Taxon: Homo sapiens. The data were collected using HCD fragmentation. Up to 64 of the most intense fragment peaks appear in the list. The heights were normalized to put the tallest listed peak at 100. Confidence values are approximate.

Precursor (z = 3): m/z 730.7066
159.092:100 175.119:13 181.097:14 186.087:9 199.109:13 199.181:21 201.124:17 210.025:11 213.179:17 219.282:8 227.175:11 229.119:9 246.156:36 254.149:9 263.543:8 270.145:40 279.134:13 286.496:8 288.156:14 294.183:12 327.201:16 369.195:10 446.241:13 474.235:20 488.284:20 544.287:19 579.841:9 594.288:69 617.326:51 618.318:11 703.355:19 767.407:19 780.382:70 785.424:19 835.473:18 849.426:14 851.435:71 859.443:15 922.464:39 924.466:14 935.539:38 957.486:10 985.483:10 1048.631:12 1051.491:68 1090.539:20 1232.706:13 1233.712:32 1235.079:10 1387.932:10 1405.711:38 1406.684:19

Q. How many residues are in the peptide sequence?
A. Peptide length = 20 residues.

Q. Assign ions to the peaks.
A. immonium W 159.09; y7 851.44; y6 780.38; y5 617.33; b3-18 270.15; y8 922.46; y2 246.16; b4 474.24; y4 488.28; y13^2+ 703.36; b7 785.42; b7-18 767.41; internal-SL 201.12; internal-PT-18 181.10; b3 288.16; a4 446.24; internal-PT 199.11; y1 175.12

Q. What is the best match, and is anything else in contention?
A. SSLWPTLPSGIEAAYEIEAR (prob. 0.99)

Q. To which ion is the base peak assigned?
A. What appears at m/z 159.092 is immonium W, namely the immonium ion of tryptophan.

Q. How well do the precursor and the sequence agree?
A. Computed m/z 730.7074, giving -1.1 ppm error.